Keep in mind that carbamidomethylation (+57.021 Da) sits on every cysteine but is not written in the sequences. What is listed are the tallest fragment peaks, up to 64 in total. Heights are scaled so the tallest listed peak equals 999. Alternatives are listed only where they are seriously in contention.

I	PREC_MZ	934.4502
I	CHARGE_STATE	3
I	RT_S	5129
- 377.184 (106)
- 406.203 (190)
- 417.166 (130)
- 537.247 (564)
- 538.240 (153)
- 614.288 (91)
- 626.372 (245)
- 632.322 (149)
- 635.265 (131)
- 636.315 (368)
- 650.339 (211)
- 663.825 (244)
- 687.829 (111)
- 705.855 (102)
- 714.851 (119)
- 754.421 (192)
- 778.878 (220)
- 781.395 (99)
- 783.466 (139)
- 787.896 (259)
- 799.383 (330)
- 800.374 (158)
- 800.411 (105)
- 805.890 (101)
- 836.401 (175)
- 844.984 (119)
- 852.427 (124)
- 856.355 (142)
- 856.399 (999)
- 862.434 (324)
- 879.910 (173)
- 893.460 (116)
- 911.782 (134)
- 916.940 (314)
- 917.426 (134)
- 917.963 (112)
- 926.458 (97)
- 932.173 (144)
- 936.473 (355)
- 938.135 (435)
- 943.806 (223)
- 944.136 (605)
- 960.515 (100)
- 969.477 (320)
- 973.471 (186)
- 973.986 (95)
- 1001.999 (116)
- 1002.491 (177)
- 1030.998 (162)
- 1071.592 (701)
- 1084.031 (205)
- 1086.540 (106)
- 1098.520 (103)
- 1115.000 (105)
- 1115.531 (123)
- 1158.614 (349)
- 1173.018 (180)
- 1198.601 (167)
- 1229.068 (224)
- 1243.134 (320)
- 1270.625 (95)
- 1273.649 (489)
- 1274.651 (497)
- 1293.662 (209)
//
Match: RGEIGLQSDEIEQFETLGYVMSGSR
Probability: 90%
Alternative assignments: none
Bond coverage: 10 of 24
Peak identities:
| m/z | ion |
|---|---|
| 856.40 | y8 |
| 537.25 | y5 |
| 636.32 | y6 |
| 799.38 | y7 |
| 969.48 | y9 |
| 916.94 | b16(2+) |
| 626.37 | b6 |
| 754.42 | b7 |
| 406.20 | y4 |
| 973.47 | b17(2+) |
| 1198.60 | b11 |
| 1002.00 | b18(2+) |
| 1270.63 | b23(2+) |

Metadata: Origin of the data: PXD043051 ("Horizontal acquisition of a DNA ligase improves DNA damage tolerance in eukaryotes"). Sample from Adineta vaga. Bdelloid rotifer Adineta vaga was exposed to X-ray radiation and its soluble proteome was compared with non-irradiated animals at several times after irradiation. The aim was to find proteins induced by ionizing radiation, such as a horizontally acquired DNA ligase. Conditions of this sample: material: whole animal soluble protein extract. Cleavage enzyme: trypsin. The experiment used timsTOF Pro as its mass spectrometer.